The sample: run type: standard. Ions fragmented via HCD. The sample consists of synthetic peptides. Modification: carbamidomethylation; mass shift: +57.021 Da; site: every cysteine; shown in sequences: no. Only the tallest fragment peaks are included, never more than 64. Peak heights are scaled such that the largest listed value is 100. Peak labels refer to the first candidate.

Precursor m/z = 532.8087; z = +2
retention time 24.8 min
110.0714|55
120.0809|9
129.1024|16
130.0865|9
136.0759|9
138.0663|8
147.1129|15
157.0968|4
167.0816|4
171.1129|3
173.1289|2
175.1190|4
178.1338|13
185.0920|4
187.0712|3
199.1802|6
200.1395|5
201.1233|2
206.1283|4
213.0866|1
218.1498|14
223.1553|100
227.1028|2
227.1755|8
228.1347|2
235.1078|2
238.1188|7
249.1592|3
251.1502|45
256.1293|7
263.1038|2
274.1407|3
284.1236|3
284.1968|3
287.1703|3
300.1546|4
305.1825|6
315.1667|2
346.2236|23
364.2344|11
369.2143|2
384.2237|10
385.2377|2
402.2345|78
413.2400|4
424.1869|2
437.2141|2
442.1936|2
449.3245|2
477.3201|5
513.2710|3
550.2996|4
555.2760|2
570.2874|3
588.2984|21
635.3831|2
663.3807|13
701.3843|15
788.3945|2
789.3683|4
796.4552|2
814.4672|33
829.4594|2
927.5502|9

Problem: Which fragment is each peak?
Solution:
147.1129,y(1)
218.1498,y(2)
305.1825,y(3)
402.2345,y(4)
588.2984,y(6)
701.3843,y(7)
814.4672,y(8)
927.5502,y(9)
251.1502,b(2)
364.2344,b(3)
477.3201,b(4)
663.3807,b(6)
129.1024,y(1)-H2O
130.0865,y(1)-NH3
200.1395,y(2)-H2O
201.1233,y(2)-NH3
287.1703,y(3)-H2O
384.2237,y(4)-H2O
513.2710,y(5)-H2O
570.2874,y(6)-H2O
796.4552,y(8)-H2O
346.2236,b(3)-H2O
829.4594,b(8)-H2O
223.1553,a(2)
449.3245,a(4)
635.3831,a(6)
157.0968,internal-PS-CO
167.0816,internal-PS-H2O
171.1129,internal-IG
185.0920,internal-PS
187.0712,internal-GE
199.1802,internal-IL-CO
227.1028,internal-EP
227.1755,internal-IL
238.1188,internal-PSA-H2O
256.1293,internal-PSA
284.1236,internal-GEP
284.1968,internal-LIG
300.1546,internal-IGE
413.2400,internal-LIGE
110.0714,immonium H

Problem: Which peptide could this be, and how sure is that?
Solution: HILIGEPSAK, confident, 99%

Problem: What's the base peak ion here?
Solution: Ion: a(2). m/z: 223.1553. Corresponds to the first 2 residues (HI), charge 1+, minus CO.

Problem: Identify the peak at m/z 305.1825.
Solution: You are looking at y(3) at m/z 305.1825, which corresponds to the last 3 residues (SAK), charge 1+.

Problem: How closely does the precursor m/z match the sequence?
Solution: Taking 532.8086 as the calculated m/z, the error equals +0.2 ppm.

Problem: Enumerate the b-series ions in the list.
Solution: b2, b3, b4 and b6.